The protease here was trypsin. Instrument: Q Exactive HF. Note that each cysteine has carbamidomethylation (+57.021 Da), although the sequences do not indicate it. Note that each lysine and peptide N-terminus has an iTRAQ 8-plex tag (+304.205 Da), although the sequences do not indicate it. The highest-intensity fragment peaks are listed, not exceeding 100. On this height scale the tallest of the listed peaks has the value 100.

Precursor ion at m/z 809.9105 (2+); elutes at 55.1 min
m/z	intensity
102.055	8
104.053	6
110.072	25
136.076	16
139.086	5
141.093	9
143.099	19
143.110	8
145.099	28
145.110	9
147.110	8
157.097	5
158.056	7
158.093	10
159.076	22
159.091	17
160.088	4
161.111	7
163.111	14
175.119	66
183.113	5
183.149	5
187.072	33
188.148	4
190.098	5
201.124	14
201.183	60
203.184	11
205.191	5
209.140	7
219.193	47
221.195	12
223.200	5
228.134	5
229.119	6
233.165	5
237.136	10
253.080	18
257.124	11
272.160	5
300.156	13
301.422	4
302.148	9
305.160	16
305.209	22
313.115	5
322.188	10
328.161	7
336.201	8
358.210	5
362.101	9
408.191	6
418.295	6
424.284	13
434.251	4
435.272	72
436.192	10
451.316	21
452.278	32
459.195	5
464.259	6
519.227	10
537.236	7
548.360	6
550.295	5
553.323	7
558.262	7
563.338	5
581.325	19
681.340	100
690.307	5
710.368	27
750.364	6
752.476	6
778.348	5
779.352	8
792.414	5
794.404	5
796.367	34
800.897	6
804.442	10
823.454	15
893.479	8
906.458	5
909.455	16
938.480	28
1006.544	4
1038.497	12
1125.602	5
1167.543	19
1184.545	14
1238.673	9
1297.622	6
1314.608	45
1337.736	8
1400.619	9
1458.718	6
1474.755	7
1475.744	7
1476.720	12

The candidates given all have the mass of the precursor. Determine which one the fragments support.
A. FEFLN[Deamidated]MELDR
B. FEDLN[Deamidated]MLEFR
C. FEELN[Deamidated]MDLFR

C, sequence FEELN[Deamidated]MDLFR.

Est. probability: 99%
Peak assignments:
175.119,y1
322.188,y2
435.272,y3
550.295,y4
681.340,y5
796.367,y6
909.455,y7
1038.497,y8
1167.543,y9
452.278,b1
581.325,b2
710.368,b3
823.454,b4
938.480,b5
1184.545,b7
1297.622,b8
158.093,y1-17
305.160,y2-17
778.348,y6-18
424.284,a1
800.897,prec-18^2
362.101,int N[Deamidated]MD
102.055,imm E
104.053,imm M